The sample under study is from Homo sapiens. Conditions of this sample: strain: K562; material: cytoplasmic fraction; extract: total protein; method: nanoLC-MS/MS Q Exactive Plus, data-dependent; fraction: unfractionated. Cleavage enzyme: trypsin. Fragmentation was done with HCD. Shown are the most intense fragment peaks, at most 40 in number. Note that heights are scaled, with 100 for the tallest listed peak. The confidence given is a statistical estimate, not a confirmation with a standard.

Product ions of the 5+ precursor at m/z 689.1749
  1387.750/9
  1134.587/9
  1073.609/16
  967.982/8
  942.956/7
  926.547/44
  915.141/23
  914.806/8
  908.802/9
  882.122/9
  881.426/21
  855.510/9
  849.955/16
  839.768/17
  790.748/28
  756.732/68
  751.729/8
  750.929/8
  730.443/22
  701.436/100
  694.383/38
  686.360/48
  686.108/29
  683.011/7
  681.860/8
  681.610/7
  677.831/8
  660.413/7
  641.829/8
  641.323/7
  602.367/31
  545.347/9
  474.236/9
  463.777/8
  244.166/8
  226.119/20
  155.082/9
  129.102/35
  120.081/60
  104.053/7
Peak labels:
  120.08 immonium F
  129.10 y(1)-H2O
  155.08 int PG
  226.12 int PGA
  463.78 b(10)(2+)
  474.24 int PGAFT
  545.35 b(5)
  602.37 b(6)
  694.38 y(13)(2+)
  701.44 b(7)
  730.44 y(7)
  750.93 y(14)(2+)
  756.73 y(21)(3+)
  855.51 b(9)
  882.12 y(25)(3+)
  926.55 b(10)
  1073.61 b(11)
  1134.59 y(21)(2+)
  1387.75 y(13)
Possible peptides: {"KGVLFGVPGAFTPGC[Carbamidomethyl]SKTHLPGFVEQAEALKAK": "90%"}
Calculated monoisotopic mass: 3440.8279 Da | Error: +3.0 ppm | Matched intensity: 64% | Backbone bonds with an ion: 11 of 32